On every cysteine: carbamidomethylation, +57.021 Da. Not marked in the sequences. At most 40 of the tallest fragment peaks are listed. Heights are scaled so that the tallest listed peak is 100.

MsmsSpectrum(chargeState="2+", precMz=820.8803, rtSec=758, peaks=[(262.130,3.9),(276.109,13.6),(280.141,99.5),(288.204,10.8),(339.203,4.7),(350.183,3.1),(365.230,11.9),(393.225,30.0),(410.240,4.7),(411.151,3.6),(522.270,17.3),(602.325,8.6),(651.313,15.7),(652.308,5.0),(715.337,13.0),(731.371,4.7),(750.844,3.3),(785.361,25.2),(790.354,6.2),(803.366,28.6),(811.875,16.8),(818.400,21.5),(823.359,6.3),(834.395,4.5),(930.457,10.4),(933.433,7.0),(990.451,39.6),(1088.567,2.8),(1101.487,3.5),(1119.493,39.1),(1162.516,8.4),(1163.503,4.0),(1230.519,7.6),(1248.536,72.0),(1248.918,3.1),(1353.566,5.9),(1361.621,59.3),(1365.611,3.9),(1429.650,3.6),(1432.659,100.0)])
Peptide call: AHAIEEGDSEANEIR
Match confidence: 99%
Not ruled out: none in contention
PTMs: none
Formula: C66H105N21O28
Calculated monoisotopic mass: 1639.7438 Da
Error: +1.4 ppm
Matched intensity: 83%
Bonds covered: 11 of 14
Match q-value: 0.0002
Protein match: histidine kinase (MXAN_0612, Q1DEP3)
Location: 617-631
Species: Myxococcus xanthus
Precursor neutral mass: 1639.746 Da
Cleavage: one end was not made by the enzyme
Order taken from the database: A11-E13, I14-R15
Peaks accounted for:
y2 288.204
y5 602.325
y6 731.371
y7 818.400
y8 933.433
y9 990.451
y10 1119.493
y11 1248.536
y12 1361.621
y13 1432.659
y14^2+ 785.361
b3 280.141
b4 393.225
b5 522.270
b6 651.313
b8 823.359
b13 1353.566
y10-H2O 1101.487
y11-H2O 1230.519
b3-H2O 262.130
a4 365.230
prec-H2O^2+ 811.875

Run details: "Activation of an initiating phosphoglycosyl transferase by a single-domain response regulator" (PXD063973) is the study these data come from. The specimen is from Myxococcus xanthus DK 1622. Recorded for this sample: strain: DK1622 background; material: cells. Peptides were generated by digestion with trypsin. How were the spectra acquired? On Orbitrap Exploris 480, using HCD.